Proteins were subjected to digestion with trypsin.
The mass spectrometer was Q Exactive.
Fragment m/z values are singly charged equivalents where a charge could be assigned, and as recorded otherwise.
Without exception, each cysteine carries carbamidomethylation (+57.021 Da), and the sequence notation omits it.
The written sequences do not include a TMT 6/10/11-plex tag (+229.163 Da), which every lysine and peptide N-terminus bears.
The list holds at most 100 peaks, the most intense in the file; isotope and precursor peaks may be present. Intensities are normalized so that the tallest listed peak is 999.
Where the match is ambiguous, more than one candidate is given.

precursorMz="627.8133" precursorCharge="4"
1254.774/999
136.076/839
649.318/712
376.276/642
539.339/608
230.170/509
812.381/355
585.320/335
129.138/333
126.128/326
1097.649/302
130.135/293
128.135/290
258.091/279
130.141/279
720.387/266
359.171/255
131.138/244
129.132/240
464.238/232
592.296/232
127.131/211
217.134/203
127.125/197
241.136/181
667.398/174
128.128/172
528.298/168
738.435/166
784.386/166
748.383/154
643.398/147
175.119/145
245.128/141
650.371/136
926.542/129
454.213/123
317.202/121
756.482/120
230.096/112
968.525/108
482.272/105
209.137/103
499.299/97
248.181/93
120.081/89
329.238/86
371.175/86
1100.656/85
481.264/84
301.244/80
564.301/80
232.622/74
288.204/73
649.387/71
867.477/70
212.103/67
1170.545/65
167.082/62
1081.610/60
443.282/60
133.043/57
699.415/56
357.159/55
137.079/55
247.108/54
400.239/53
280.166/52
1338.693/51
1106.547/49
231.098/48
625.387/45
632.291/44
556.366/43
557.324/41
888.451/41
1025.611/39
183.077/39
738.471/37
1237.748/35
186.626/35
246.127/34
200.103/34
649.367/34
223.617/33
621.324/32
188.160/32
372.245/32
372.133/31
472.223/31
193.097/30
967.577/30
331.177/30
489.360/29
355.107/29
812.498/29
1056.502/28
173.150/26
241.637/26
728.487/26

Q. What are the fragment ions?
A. 120.081: immonium F | 126.128: tag reporter | 127.125: tag reporter | 127.131: tag reporter | 128.128: tag reporter | 128.135: tag reporter | 129.132: tag reporter | 129.138: tag reporter | 130.135: tag reporter | 130.141: tag reporter | 131.138: tag reporter | 133.043: immonium C(cam) | 136.076: immonium Y | 137.079: immonium Y isotope | 230.170: tag ion | 317.202: b1+ | 359.171: PFN internal | 371.175: PCL internal | 372.133: NPC internal | 376.276: y1+ | 400.239: b2-CH4SO+ | 464.238: b2+ | 472.223: PCLT internal | 528.298: b3-CH4SO+ | 539.339: y2+ | 564.301: a3+ | 585.320: b4-CH4SO+ | 592.296: b3+ | 621.324: y8++ | 632.291: b4-NH3+ | 649.318: b4+ | 649.387: y3-H2O+ | 650.371: y3-NH3+ | 667.398: y3+ | 738.435: y4+ | 748.383: b5-CH4SO+ | 784.386: a5+ | 812.381: b5+ | 867.477: y5+ | 968.525: y6+ | 1056.502: b7+ | 1081.610: y7+ | 1106.547: b8-CH4SO+ | 1170.545: b8+ | 1338.693: y9+

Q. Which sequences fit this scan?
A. SM(ox)QGYPFNPCLTEAQYK
Certainty: 0.99
Runners-up: none in contention

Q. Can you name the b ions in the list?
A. b1, b2, b3, b4, b5, b7 and b8.